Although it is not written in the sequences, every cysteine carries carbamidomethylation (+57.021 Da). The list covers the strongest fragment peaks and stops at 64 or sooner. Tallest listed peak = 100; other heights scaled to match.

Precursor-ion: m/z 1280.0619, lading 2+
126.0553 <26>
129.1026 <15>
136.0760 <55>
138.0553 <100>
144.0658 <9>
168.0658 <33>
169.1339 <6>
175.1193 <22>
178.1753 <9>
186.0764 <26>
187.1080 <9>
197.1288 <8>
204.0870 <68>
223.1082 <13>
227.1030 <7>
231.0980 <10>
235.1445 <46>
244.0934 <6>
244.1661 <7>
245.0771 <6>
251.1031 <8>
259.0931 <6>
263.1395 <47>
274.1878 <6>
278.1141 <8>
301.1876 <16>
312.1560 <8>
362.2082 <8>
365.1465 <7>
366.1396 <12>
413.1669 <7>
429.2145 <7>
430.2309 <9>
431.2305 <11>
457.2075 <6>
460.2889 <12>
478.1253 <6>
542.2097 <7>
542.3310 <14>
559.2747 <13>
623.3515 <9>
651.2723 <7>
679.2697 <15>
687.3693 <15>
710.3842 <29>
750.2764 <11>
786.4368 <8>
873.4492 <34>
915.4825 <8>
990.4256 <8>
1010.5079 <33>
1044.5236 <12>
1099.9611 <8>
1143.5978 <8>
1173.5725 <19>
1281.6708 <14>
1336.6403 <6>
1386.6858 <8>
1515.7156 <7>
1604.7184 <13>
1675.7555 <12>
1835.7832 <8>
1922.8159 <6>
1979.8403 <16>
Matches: {"YVVSMGSCAN(-nh3)GGGYYHYSYSVVR": "more likely than not, 70%"}
Labelled peaks:
y1	175.1193
y2	274.1878
y4	460.2889
y5	623.3515
y6	710.3842
y7	873.4492
y8	1010.5079
y9	1173.5725
y10	1336.6403
y14	1604.7184
y15	1675.7555
y16	1835.7832
y17	1922.8159
y18	1979.8403
y18++	990.4256
b2	263.1395
b3	362.2082
b4-H2O	431.2305
a2	235.1445
GGY internal	278.1141
imm(Y)	136.0760

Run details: The sample: organism: Mus musculus; material: brain; treatment: sialidase. enzyme=trypsin. The mass spectrometer used was Orbitrap Fusion Lumos, with HCD as the fragmentation method.